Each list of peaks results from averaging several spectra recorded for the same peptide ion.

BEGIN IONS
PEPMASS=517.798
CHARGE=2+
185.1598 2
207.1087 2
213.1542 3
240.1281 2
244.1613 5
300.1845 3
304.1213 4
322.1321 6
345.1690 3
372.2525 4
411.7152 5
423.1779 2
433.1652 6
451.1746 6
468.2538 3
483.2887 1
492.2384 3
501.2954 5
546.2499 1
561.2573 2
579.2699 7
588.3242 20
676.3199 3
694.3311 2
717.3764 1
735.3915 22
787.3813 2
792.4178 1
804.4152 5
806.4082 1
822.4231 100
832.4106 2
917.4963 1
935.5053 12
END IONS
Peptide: VISFSEKPK (99%)
PTMs: none
Elemental formula: C48H79N11O14
Intensity explained: 87%
Cleavages seen: 7 of 8
Residues the ladder does not order: P8-K9
Fragment assignments:
mz,ion
185.1598,a2
213.1542,b2
244.1613,y2
300.1845,b3
304.1213,SFS-H2O internal
322.1321,SFS internal
345.1690,SEK internal
372.2525,y3
411.7152,y7 2+
451.1746,SFSE internal
468.2538,y8 2+
483.2887,y4-H2O
492.2384,FSEK internal
501.2954,y4
588.3242,y5
717.3764,y6-H2O
735.3915,y6
804.4152,y7-H2O
822.4231,y7
917.4963,y8-H2O
935.5053,y8

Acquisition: The specimen is from Zea mays. Fragmented using CID.